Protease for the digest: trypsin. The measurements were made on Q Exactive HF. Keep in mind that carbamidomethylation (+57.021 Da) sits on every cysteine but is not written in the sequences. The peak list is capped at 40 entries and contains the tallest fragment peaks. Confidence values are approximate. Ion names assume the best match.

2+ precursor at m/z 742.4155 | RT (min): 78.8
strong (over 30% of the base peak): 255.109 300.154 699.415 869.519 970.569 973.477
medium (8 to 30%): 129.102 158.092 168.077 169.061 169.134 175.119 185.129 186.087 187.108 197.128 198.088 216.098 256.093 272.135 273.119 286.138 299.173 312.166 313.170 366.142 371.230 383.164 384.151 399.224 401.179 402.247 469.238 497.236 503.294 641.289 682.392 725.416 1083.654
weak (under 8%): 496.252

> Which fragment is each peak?
175.119 y1 +R
402.247 y3 +LN
503.294 y4 +T
699.415 y6 +PV
869.519 y8 +GL
970.569 y9 +T
1083.654 y10 +I
186.087 b2 +QG
273.119 b3 +S
401.179 b4 +Q
272.135 y2-NH3
682.392 y6-NH3
168.077 b2-H2O
169.061 b2-NH3
255.109 b3-H2O
256.093 b3-NH3
383.164 b4-H2O
384.151 b4-NH3
496.252 b5-H2O
497.236 b5-NH3
158.092 a2
169.134 internal PV-CO
197.128 internal PV
198.088 internal SQ-H2O
216.098 internal SQ

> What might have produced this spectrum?
QGSQITGLPVTLNR (99%)

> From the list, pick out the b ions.
b2, b3 and b4.

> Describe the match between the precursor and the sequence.
The calculated m/z equals 742.4150; accordingly, the error equals +0.7 ppm.

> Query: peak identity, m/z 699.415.
m/z 699.415 represents y6, namely the last 6 residues (PVTLNR), charge 1+.

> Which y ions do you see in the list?
y1, y3, y4, y6, y8, y9 and y10.